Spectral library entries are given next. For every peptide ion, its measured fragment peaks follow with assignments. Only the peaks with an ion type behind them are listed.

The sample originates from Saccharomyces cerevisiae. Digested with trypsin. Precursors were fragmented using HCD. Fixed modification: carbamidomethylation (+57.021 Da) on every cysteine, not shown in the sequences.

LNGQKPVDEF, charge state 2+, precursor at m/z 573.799
84.05=125 Imm-E-H2O
84.08=120 Imm-K-NH3
86.10=999 Imm-L/I
101.07=207 Imm-Q
102.06=153 Imm-E
120.08=414 Imm-F
166.09=436 y1
200.14=77 a2
211.11=138 b2-NH3
217.08=84 int DE-CO
228.14=226 b2
245.08=146 int DE
277.12=226 y2-H2O
285.16=100 b3
312.16=62 int PVD
441.20=106 int PVDE
606.28=233 y5
734.37=107 y6
852.46=61 b8
919.45=155 y8
1033.49=81 y9
Estimated confidence: 99%

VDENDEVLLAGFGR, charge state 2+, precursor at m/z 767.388
120.08=111 Imm-F
175.12=101 y1
187.11=91 a2
215.10=266 b2
232.14=110 y2
245.08=127 int DE
341.11=86 int DEN-H2O
344.15=137 b3
359.12=176 int DEN
379.21=74 y3
436.24=452 y4
458.19=112 b4
474.15=80 int DEND
507.27=709 y5
556.19=69 b5-NH3
573.22=70 b5
620.36=647 y6
684.25=71 b6-H2O
685.24=100 b6-NH3
702.27=93 b6
733.44=999 y7
832.51=464 y8
961.56=296 y9
1076.58=289 y10
1190.63=233 y11
1319.67=77 y12
1434.70=84 y13
Estimated confidence: 99%

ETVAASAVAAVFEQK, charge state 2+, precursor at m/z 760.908
120.08=117 Imm-F
130.09=122 y1-NH3
147.11=207 y1
213.09=578 b2-H2O
231.10=298 b2
258.15=167 y2-NH3
275.17=208 y2
312.16=867 b3-H2O
330.17=332 b3
383.20=512 b4-H2O
386.21=161 y3-H2O
401.21=272 b4
404.22=182 y3
454.23=322 b5-H2O
541.27=215 b6-H2O
551.29=661 y4
612.31=168 b7-H2O
650.36=317 y5
721.40=449 y6
792.43=780 y7
891.50=653 y8
962.54=489 y9
1049.57=999 y10
1120.61=692 y11
1191.65=540 y12
Estimated confidence: 99%